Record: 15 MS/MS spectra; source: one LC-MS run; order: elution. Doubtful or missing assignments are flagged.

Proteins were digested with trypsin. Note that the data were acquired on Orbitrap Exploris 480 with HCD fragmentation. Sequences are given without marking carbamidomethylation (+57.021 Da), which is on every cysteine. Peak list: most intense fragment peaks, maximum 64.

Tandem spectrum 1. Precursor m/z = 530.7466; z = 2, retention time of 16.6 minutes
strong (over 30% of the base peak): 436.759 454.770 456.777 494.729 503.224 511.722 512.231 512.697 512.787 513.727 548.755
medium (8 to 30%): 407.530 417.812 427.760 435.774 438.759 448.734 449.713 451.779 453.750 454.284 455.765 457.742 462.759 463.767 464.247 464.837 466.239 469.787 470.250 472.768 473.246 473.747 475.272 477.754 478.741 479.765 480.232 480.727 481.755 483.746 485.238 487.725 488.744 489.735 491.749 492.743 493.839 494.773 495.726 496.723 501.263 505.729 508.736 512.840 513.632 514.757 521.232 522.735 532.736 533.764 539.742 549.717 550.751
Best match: none found

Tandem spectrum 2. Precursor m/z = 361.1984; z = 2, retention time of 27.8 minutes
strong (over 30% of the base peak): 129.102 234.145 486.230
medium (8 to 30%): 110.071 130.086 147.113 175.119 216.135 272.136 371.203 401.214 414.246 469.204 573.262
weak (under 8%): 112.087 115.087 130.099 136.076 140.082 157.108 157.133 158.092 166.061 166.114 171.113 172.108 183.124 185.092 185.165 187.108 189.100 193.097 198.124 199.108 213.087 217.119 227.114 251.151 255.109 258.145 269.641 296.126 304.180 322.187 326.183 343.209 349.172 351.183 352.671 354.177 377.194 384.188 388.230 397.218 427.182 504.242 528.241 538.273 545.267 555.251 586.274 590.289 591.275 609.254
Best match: no reliable match

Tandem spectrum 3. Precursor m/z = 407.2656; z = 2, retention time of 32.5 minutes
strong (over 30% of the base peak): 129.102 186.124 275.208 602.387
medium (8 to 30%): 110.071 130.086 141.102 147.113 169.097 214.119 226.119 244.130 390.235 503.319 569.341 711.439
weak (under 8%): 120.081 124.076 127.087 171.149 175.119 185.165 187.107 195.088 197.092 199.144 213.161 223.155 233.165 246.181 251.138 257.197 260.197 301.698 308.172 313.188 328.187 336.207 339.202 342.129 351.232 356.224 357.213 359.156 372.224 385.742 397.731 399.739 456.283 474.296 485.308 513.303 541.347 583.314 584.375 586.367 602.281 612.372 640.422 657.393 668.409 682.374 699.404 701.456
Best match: no peptide assigned

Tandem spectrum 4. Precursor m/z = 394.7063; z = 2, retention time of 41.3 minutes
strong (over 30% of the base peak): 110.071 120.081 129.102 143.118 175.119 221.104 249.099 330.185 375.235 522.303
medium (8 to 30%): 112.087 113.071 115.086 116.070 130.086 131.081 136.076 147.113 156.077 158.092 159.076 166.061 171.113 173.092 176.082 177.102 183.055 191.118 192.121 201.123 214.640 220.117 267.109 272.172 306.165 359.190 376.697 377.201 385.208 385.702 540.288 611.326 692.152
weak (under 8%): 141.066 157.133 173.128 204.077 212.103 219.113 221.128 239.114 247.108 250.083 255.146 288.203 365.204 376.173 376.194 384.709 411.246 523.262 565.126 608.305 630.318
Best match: unknown

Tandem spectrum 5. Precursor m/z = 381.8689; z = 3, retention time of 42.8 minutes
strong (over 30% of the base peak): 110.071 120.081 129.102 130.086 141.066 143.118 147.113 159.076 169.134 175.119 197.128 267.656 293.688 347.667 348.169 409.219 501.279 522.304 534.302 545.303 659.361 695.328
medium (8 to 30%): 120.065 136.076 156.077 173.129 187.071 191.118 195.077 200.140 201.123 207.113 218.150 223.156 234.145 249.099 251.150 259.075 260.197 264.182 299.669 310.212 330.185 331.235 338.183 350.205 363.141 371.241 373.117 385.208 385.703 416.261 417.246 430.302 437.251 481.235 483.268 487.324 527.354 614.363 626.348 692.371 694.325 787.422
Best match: GEGIQHIAYR
Est. probability: 98%
Alternative assignments: -
Chemical formula: C50H78N16O15 | Mass error: +1.4 ppm | Bonds covered: 7 of 9
Peak labels: y1 +R (175.119) | y2 +Y (338.183) | y3 +A (409.219) | y4 +I (522.304) | y5 +H (659.361) | y5^2+ (330.185) | y6 +Q (787.422) | b2 +GE (187.071) | y6-NH3^2+ (385.703) | a2 (159.076) | immonium H (110.071) | immonium Y (136.076)
Probable second peptide in the scan: RKTDLPVIAK/3 at m/z 380.91, with y1 (147.113) | y2 (218.150) | y3 (331.235) | y4 (430.302) | b4 (501.279) | y5 (527.354) | b5 (614.363)

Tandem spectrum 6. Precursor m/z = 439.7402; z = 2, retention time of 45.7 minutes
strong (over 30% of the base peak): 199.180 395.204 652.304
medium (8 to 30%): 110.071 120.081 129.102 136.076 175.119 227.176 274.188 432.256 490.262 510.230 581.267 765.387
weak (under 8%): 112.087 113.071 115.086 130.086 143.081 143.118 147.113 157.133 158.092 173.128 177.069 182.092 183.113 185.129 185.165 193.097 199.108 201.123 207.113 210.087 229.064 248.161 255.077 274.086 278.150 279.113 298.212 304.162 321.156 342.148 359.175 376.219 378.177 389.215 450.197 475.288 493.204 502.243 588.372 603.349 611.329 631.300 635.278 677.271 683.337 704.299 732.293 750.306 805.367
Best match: LLAADGYR
Est. probability: 95%
Alternative assignments: -
Chemical formula: C39H63N11O12 | Mass error: +0.1 ppm | Bonds covered: 6 of 7
Peak labels: y1 +R (175.119) | y3 +GY (395.204) | y4 +D (510.230) | y5 +A (581.267) | y6 +A (652.304) | y7 +L (765.387) | b2 +LL (227.176) | b3 +A (298.212) | y1-NH3 (158.092) | y2-NH3 (321.156) | y3-NH3 (378.177) | y4-NH3 (493.204) | y6-NH3 (635.278) | a2 (199.180) | internal AA-CO (115.086) | internal AA (143.081) | internal LA-CO (157.133) | internal LA (185.129) | immonium R-NH3 (112.087) | immonium Y (136.076)

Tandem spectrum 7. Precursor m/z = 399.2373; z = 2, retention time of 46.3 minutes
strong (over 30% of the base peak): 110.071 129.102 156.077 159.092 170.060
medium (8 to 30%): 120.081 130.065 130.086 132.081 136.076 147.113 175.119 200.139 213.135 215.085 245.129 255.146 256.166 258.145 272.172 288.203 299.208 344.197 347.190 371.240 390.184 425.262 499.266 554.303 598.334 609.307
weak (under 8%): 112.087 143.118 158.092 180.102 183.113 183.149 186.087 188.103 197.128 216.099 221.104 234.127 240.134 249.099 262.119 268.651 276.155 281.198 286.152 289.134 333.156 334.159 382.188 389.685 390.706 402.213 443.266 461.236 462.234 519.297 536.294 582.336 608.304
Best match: no reliable match

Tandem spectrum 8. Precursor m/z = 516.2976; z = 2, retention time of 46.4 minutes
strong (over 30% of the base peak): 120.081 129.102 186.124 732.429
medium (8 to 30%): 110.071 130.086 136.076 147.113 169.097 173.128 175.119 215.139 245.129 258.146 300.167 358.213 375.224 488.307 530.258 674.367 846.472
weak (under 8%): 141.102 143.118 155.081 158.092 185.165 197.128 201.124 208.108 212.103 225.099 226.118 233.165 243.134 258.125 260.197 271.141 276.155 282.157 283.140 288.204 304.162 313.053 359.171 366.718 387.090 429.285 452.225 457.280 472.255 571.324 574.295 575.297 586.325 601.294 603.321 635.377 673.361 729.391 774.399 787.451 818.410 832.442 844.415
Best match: GKNPFLVEK
Est. probability: 99%
Alternative assignments: -
Chemical formula: C48H78N12O13 | Mass error: -0.5 ppm | Bonds covered: 7 of 8
Peak labels: y1 +K (147.113) | y2 +E (276.155) | y3 +V (375.224) | y4 +L (488.307) | y5 +F (635.377) | y6 +P (732.429) | y6^2+ (366.718) | y7 +N (846.472) | b2 +GK (186.124) | b3 +N (300.167) | y1-H2O (129.102) | y1-NH3 (130.086) | y2-H2O (258.146) | b2-NH3 (169.097) | b3-H2O (282.157) | b3-NH3 (283.140) | internal PFL (358.213) | internal NPF (359.171) | internal PFLV (457.280) | internal NPFL (472.255) | internal PFLVE (586.325) | immonium F (120.081)

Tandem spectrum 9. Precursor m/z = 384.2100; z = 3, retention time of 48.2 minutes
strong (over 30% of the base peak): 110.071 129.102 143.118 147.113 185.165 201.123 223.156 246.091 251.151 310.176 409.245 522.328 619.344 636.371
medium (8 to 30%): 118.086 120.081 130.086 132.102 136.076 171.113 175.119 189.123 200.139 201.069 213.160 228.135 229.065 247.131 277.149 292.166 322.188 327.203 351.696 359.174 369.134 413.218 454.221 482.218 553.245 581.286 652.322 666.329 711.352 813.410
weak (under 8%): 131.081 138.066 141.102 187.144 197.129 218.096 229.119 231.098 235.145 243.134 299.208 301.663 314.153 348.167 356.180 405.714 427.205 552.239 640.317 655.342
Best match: unknown

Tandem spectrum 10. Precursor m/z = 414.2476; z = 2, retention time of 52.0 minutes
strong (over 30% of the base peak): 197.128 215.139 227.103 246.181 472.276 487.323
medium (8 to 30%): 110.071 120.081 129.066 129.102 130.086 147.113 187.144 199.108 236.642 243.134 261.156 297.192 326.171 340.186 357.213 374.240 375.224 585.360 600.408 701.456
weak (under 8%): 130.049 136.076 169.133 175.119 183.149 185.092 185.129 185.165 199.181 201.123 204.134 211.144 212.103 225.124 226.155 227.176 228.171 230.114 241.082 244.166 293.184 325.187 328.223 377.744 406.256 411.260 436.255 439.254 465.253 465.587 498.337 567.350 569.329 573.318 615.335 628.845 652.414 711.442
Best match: EILPEVK
Est. probability: 80%
Alternative assignments: another sequence or form, 20%
Peak labels: y1 +K (147.113) | y2 +V (246.181) | y3 +E (375.224) | y4 +P (472.276) | y4^2+ (236.642) | y5 +L (585.360) | y5^2+ (293.184) | b2 +EI (243.134) | y1-H2O (129.102) | y1-NH3 (130.086) | y2-H2O (228.171) | y3-H2O (357.213) | y5-H2O (567.350) | b2-H2O (225.124) | a2 (215.139) | a3 (328.223) | internal LP-CO (183.149) | internal PE-CO (199.108) | internal IL-CO (199.181) | internal LP (211.144) | internal PE (227.103) | internal IL (227.176) | internal PEV (326.171) | internal LPE (340.186) | internal LPEV (439.254)

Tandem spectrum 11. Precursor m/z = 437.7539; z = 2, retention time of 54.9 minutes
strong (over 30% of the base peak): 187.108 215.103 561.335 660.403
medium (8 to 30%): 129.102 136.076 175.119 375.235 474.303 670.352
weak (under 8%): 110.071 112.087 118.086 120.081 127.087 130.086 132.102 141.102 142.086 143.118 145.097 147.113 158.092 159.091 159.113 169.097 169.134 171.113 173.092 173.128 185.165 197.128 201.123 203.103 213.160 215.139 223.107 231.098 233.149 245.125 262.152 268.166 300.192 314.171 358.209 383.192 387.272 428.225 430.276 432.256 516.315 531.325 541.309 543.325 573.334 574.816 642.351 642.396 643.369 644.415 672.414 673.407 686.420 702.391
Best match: DVVSVLSR
Est. probability: 98%
Alternative assignments: -
Chemical formula: C37H67N11O13 | Mass error: +1.4 ppm | Bonds covered: 6 of 7
Peak labels: y1 +R (175.119) | y2 +S (262.152) | y3 +L (375.235) | y4 +V (474.303) | y5 +S (561.335) | y6 +V (660.403) | b2 +DV (215.103) | b3 +V (314.171) | y1-NH3 (158.092) | y2-NH3 (245.125) | y3-NH3 (358.209) | y5-H2O (543.325) | y6-H2O (642.396) | b4-H2O (383.192) | a2 (187.108) | internal LS-CO (173.128) | internal VL-CO (185.165) | internal LS (201.123) | internal VL (213.160) | internal SVL (300.192) | immonium R-NH3 (112.087)

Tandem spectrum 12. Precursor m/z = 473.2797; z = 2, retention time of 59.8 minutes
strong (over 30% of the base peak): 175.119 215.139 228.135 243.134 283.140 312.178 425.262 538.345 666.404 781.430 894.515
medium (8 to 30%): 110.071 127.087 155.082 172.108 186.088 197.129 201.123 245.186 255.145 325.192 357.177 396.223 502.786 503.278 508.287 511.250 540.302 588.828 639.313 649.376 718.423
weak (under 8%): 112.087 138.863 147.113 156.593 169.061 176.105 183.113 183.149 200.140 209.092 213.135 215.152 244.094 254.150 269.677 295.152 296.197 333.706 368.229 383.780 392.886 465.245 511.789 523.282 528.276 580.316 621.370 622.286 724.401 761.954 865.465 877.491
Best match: INPLFSVR
Est. probability: 40%
Alternative assignments: another sequence or form, 60%
Peak labels: y1 +R (175.119) | y4 +FSV (508.287) | y5 +L (621.370) | y6 +P (718.423) | b2 +IN (228.135) | b3 +P (325.192) | a2 (200.140) | immonium R-NH3 (112.087)
Probable second peptide in the scan: IEPGQLDQLLHR/3 at m/z 473.60, with b2 (243.134) | y2 (312.178) | y3 (425.262) | y4 (538.345) | y5 (666.404) | y6 (781.430) | y7 (894.515)

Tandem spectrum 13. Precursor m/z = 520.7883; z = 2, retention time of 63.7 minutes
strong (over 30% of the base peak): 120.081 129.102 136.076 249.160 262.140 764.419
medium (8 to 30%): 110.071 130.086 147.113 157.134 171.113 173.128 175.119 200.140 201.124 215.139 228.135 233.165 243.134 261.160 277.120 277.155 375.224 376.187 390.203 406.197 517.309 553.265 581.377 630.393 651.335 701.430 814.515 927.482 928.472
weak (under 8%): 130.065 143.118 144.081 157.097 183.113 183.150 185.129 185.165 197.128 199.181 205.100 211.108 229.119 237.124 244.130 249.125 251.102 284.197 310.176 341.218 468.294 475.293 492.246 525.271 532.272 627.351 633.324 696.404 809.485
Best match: IYLEFIDK
Est. probability: 95%
Alternative assignments: -
Chemical formula: C51H77N9O14 | Mass error: +2.9 ppm | Bonds covered: 6 of 7
Peak labels: y1 +K (147.113) | y2 +D (262.140) | y3 +I (375.224) | y5 +EF (651.335) | y6 +L (764.419) | y7 +Y (927.482) | b2 +IY (277.155) | y1-H2O (129.102) | y1-NH3 (130.086) | y2-H2O (244.130) | y5-H2O (633.324) | a2 (249.160) | internal ID-CO (201.124) | internal LE-CO (215.139) | internal ID (229.119) | internal FI-CO (233.165) | internal LE (243.134) | internal EF-CO (249.125) | internal FI (261.160) | internal EF (277.120) | internal FID (376.187) | internal LEF (390.203) | internal YLE (406.197) | internal YLEF (553.265) | immonium F (120.081) | immonium Y (136.076)
Probable second peptide in the scan: INLALAITGR/2 at m/z 521.33, with y1 (175.119) | b2 (228.135) | b3 (341.218) | y5 (517.309) | y6 (630.393) | y7 (701.430) | y8 (814.515)

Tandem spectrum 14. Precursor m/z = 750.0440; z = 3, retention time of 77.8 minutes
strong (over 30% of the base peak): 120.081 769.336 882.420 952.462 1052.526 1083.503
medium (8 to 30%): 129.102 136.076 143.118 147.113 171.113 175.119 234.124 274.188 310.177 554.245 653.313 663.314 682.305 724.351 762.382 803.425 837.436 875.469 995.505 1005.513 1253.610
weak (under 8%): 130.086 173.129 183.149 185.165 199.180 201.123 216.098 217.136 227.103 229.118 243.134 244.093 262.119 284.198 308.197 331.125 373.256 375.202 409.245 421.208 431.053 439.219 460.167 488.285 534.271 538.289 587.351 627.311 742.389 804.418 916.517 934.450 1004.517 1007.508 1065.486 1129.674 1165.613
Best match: no reliable match

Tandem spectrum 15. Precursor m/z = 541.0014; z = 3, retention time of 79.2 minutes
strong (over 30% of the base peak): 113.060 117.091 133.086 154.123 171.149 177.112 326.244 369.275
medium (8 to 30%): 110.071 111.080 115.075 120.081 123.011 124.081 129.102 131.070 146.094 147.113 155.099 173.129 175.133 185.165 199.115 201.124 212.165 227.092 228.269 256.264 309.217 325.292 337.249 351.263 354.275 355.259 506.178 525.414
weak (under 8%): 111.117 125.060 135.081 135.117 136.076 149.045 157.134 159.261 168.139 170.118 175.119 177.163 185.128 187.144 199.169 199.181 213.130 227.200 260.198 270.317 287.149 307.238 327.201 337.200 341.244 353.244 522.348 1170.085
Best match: unidentified